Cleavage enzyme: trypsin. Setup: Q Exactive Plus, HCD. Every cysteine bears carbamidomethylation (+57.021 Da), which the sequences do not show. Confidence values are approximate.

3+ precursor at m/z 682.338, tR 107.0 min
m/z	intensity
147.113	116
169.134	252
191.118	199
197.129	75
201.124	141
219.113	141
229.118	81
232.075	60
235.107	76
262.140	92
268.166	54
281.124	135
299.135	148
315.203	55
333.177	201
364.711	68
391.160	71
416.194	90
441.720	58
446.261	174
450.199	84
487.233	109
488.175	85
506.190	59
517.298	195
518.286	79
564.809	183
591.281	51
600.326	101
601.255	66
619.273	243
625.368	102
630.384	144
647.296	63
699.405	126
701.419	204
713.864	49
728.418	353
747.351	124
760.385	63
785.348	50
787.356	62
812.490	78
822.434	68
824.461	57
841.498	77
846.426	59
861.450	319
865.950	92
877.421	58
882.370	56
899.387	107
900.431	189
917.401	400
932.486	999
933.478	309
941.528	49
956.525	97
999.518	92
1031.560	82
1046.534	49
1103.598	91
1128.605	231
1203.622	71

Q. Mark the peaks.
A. {"147.113": "y1 +K", "262.140": "y2 +D", "333.177": "y3 +A", "446.261": "y4 +I", "517.298": "y5 +A", "630.384": "y6 +L", "701.419": "y7 +A", "861.450": "y8 +C", "932.486": "y9 +A", "1031.560": "y10 +V", "1128.605": "y11 +P", "564.809": "y11²⁺", "219.113": "b2 +FA", "391.160": "b4 +GD", "506.190": "b5 +D", "619.273": "b6 +L", "917.401": "b9 +PSN", "488.175": "b5-H2O", "785.348": "b8-H2O", "899.387": "b9-H2O", "191.118": "a2", "591.281": "a6", "169.134": "PV-CO internal", "197.129": "PV internal", "201.124": "DL-CO internal", "229.118": "DL internal", "232.075": "AC internal", "268.166": "PVA internal", "281.124": "PSN-H2O internal", "299.135": "PSN internal", "416.194": "ACAL internal"}

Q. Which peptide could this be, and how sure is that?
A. FAGDDLPSNPVACALAIADK
Est. probability: 99%
Further peaks fit a co-eluting peptide: VKVGDTVIEFDLPLLEEK (3+), giving y4 518.286, b7 699.405, y6 728.418, b8 812.490, y7 841.498, b9 941.528, y8 956.525, y9 1103.598, b11 1203.622